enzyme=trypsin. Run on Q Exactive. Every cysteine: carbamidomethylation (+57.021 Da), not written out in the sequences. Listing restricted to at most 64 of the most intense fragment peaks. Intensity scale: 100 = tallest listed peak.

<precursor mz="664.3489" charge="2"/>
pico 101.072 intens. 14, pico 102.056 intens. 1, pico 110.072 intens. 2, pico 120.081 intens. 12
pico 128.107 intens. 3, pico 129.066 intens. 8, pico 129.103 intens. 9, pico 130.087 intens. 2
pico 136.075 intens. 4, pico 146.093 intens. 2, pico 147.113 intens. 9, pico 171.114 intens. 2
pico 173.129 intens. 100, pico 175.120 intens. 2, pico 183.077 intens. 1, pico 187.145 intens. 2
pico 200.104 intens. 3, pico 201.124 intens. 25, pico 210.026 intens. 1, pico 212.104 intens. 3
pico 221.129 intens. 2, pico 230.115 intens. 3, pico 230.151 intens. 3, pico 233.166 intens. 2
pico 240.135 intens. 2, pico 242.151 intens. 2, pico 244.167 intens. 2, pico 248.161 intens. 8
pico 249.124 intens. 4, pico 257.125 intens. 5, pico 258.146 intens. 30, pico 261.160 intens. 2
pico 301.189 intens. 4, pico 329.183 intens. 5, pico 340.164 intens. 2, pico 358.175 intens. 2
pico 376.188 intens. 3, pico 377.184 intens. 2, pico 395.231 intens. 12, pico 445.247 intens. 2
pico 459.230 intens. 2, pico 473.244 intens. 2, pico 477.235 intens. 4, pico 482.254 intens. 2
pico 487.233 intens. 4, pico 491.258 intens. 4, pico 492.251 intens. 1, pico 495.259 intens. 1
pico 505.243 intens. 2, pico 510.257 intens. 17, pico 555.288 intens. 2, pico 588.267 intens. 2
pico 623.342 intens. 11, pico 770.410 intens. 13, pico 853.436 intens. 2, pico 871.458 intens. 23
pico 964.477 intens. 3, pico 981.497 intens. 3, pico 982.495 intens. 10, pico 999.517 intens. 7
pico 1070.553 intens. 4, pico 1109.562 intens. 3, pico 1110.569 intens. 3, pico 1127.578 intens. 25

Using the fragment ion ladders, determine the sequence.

Charge 2+ and m/z 664.3489 put the neutral mass of the precursor at 1326.683 Da.

The y ladder begins at 19.018 (water plus a proton) and is read from the C-terminus:
y1 147.113: +128.095 = K
y2 248.161: +101.048 = T
y3 395.231: +147.070 = F
y4 510.257: +115.026 = D
y5 623.342: +113.085 = L/I
y6 770.410: +147.068 = F
y7 871.458: +101.048 = T
y8 999.517: +128.059 = Q
y9 1070.553: +71.036 = A
y10 1127.578: +57.025 = G
From the last y ion to the whole peptide (MH+): 200.11 = tentatively L/I + S, or T + V, order unknown

In the b series, reading runs from the N-terminus and begins at a proton (1.007):
b2 201.124: +200.117 = tentatively L/I + S, or T + V, order unknown
b3 258.146: +57.022 = G
b4 329.183: +71.037 = A

Together the steps give [200.117]GAQTFLDFTK, with each open stretch written as its mass. L = Leu or Ile.

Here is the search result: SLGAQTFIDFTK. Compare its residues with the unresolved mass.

200.117 Da is SL, whose residues add up to 200.116.
The whole peptide comes to 1326.682 Da, against 1326.683 measured.

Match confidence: 99%
Matched peaks: imm. Q = 101.072, imm. F = 120.081, internal GA = 129.066, y(1)-H2O = 129.103, y(1)-NH3 = 130.087, y(1) = 147.113, internal LG = 171.114, a(2) = 173.129, internal AQ = 200.104, b(2) = 201.124, internal QT-H2O = 212.104, internal TF-CO = 221.129, internal QT = 230.115, a(3) = 230.151, internal FI-CO = 233.166, b(3)-H2O = 240.135, internal LGA = 242.151, y(2) = 248.161, internal TF = 249.124, internal GAQ = 257.125, b(3) = 258.146, internal FI = 261.160, a(4) = 301.189, b(4) = 329.183, internal GAQT = 358.175, internal FID = 376.188, internal QTF = 377.184, y(3) = 395.231, internal TFID = 477.235, y(8)-H2O++ = 491.258, y(4)-H2O = 492.251, y(4) = 510.257, y(10)-H2O++ = 555.288, y(5) = 623.342, y(6) = 770.410, y(7) = 871.458, y(8)-NH3 = 982.495, y(8) = 999.517, y(9) = 1070.553, y(10)-H2O = 1109.562, y(10)-H2O iso1 = 1110.569, y(10) = 1127.578